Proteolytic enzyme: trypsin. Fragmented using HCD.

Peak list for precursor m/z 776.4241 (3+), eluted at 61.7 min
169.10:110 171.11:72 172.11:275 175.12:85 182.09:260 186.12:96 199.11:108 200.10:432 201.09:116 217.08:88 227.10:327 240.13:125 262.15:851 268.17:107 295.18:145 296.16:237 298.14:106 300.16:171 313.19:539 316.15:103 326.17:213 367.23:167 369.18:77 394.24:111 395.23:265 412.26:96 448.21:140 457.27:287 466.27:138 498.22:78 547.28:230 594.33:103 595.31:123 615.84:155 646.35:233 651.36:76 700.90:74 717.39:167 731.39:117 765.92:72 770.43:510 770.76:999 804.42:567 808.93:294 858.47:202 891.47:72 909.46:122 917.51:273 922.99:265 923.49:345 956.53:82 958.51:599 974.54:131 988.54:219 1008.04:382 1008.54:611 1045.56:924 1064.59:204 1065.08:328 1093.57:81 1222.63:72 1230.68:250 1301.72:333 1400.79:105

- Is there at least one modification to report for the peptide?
  Reportable modification: yes; carbamidomethylation on K12.

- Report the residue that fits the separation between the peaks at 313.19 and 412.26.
  It works out to 99.07, which fits valine (V) (residue mass 99.07).

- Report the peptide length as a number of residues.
  The peptide has 23 residues.

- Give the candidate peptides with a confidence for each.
  QAIVAEVSEVAK(cam)GALSAVVADSR (good, 90%)

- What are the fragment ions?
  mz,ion
175.12,y(1)
262.15,y(2)
448.21,y(4)
547.28,y(5)
646.35,y(6)
717.39,y(7)
804.42,y(8)
917.51,y(9)
988.54,y(10)
1045.56,y(11)
1230.68,y(12)
615.84,y(12)++
1301.72,y(13)
651.36,y(13)++
1400.79,y(14)
700.90,y(14)++
808.93,y(16)++
858.47,y(17)++
922.99,y(18)++
958.51,y(19)++
1008.04,y(20)++
1064.59,y(21)++
200.10,b(2)
313.19,b(3)
412.26,b(4)
182.09,b(2)-H2O
295.18,b(3)-H2O
296.16,b(3)-NH3
394.24,b(4)-H2O
395.23,b(4)-NH3
466.27,b(5)-NH3
594.33,b(6)-H2O
595.31,b(6)-NH3
909.46,b(9)-H2O
1008.54,b(10)-H2O
172.11,a(2)
770.76,precursor-NH3+++
171.11,int(VA)
201.09,int(AE)
217.08,int(SE)
298.14,int(EVS-H2O)
300.16,int(VAE)
316.15,int(EVS)
923.49,y(18)++ iso1
1065.08,y(21)++ iso1

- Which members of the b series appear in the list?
  b2, b3 and b4.

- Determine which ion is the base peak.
  The identity of the m/z 770.76 peak is precursor-NH3+++: the whole peptide after loss of ammonia.

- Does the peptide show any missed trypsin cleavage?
  None.

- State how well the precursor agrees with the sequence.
  Taking 776.4237 as the calculated m/z, the error equals +0.5 ppm.